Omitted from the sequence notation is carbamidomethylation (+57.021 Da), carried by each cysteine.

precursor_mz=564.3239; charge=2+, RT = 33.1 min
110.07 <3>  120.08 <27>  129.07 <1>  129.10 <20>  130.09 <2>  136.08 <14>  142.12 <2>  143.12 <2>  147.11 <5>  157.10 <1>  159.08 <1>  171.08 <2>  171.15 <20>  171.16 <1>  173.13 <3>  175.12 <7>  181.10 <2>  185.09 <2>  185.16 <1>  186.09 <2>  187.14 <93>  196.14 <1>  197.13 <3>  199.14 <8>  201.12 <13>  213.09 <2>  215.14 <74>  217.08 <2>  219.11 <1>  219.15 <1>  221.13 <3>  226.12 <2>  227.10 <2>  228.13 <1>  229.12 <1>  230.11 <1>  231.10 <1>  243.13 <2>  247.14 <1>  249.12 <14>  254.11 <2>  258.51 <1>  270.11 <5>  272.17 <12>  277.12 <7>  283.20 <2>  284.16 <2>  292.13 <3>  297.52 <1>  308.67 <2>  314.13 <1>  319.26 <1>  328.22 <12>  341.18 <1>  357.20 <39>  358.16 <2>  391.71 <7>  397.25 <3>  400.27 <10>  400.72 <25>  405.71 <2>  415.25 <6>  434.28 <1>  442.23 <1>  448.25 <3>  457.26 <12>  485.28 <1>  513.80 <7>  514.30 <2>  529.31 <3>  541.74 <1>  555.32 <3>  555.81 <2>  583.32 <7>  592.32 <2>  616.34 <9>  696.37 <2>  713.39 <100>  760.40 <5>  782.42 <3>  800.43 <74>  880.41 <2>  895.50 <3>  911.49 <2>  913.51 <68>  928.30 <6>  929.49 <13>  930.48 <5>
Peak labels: 175.12 = y1, 272.17 = y2, 400.27 = y3, 529.31 = y4, 616.34 = y5, 308.67 = y5++, 713.39 = y6, 357.20 = y6++, 800.43 = y7, 400.72 = y7++, 913.51 = y8, 457.26 = y8++, 513.80 = y9++, 215.14 = b2, 328.22 = b3, 415.25 = b4, 696.37 = y6-NH3, 782.42 = y7-H2O, 391.71 = y7-H2O++, 895.50 = y8-H2O, 448.25 = y8-H2O++, 197.13 = b2-H2O, 397.25 = b4-H2O, 187.14 = a2, 555.32 = parent-H2O++, 555.81 = parent-NH3++, 157.10 = internal SP-CO, 173.13 = internal LS-CO, 185.09 = internal SP, 201.12 = internal LS, 314.13 = internal PSE, 442.23 = internal PSEK
Sequence: TLLSPSEKPR
How sure: very high
Modifications: none
Formula: C49H86N14O16
Backbone bonds with an ion: 9 of 9
Protein: E3 ubiquitin-protein ligase TRIM41 (TRIM41, Q8WV44)
Observed mass: 1126.633 Da
Order not fixed by the main ion series: none

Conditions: Species sampled: Homo sapiens. Fragmented using HCD.